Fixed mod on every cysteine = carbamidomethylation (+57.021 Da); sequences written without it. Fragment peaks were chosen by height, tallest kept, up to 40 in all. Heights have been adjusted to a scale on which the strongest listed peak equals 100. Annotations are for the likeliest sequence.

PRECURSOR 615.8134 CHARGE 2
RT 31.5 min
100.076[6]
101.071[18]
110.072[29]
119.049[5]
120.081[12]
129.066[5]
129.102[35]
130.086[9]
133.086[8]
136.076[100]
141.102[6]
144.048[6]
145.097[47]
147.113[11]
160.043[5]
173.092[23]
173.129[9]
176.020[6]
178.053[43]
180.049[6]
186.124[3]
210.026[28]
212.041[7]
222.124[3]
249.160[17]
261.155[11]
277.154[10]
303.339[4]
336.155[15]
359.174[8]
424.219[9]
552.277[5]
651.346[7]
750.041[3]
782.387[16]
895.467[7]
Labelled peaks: 147.113 [y_1 +K], 261.155 [y_2 +N], 424.219 [y_3 +Y], 552.277 [y_4 +Q], 651.346 [y_5 +V], 782.387 [y_6 +M], 895.467 [y_7 +L], 173.092 [b_2 +TA], 336.155 [b_3 +Y], 129.102 [y_1-18], 130.086 [y_1-17], 145.097 [a_2], 249.160 [YL-28 internal], 277.154 [YL internal], 359.174 [MVQ internal], 101.071 [imm. Q], 136.076 [imm. Y]
Proposed sequence: TAYLMVQYNK
Assignment confidence: firm
Competing matches: none close
Modified residues: none; Molecular formula: C56H87N13O16S; Calculated monoisotopic mass: 1229.6114 Da; Precursor mass error: +0.7 ppm; Matched intensity: 64%; Cleavages seen: 8 of 9; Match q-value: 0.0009; Taxon: Macrostomum lignano; Precursor neutral mass: 1229.612 Da; Residues the ladder does not order: T1-A2

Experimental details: Species: Macrostomum lignano. The sample: strain: DV1; material: adhesive footprints. The protease here was trypsin. Mass spectrometer Q Exactive, fragmentation HCD.